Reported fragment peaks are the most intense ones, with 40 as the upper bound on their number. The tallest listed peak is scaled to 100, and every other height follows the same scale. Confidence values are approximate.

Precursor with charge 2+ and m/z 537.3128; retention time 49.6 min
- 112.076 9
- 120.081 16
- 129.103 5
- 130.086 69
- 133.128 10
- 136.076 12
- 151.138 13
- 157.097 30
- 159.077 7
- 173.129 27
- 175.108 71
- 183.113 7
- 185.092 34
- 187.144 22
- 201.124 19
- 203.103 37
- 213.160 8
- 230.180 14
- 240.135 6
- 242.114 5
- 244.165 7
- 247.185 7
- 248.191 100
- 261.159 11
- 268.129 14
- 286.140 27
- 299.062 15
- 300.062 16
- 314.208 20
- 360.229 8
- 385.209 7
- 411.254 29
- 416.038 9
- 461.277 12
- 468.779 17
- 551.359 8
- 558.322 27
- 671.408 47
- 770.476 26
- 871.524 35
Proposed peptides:
#1 TTTVIFYPK[+4.0251]	99%
Modifications: a SILAC label on K9; Elemental formula: C52H76[2H]4N10O14; Calculated mass: 1072.6107 Da; Explained intensity: 72%; Bond coverage: 7 of 8; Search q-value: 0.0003; Source protein: Glutathione-specific gamma-glutamylcyclotransferase 2 (CHAC2, Q8WUX2); Order not fixed by the main ion series: none
Fragment assignments:
- 112.076 9 ?
- 120.081 16 imm(F)
- 129.103 5 ?
- 130.086 69 ?
- 133.128 10 y1-H2O
- 136.076 12 imm(Y)
- 151.138 13 y1
- 157.097 30 ?
- 159.077 7 ?
- 173.129 27 internal TV-CO
- 175.108 71 a2
- 183.113 7 internal TV-H2O
- 185.092 34 b2-H2O
- 187.144 22 ?
- 201.124 19 internal TV
- 203.103 37 b2
- 213.160 8 internal VI
- 230.180 14 y2-H2O
- 240.135 6 ?
- 242.114 5 ?
- 244.165 7 ?
- 247.185 7 ?
- 248.191 100 y2
- 261.159 11 internal IF
- 268.129 14 ?
- 286.140 27 b3-H2O
- 299.062 15 ?
- 300.062 16 ?
- 314.208 20 internal TVI
- 360.229 8 internal VIF
- 385.209 7 b4-H2O
- 411.254 29 y3
- 416.038 9 ?
- 461.277 12 internal TVIF
- 468.779 17 ?
- 551.359 8 ?
- 558.322 27 y4
- 671.408 47 y5
- 770.476 26 y6
- 871.524 35 y7

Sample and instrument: Species sampled: Homo sapiens. Sample conditions: strain: HAP1; material: cells; dose: 5 µM; time: 4 hours; extract: diGly (ubiquitin remnant) peptide enrichment. Digestion of the proteins employed trypsin. Instrument: Q Exactive Plus; fragmentation: HCD.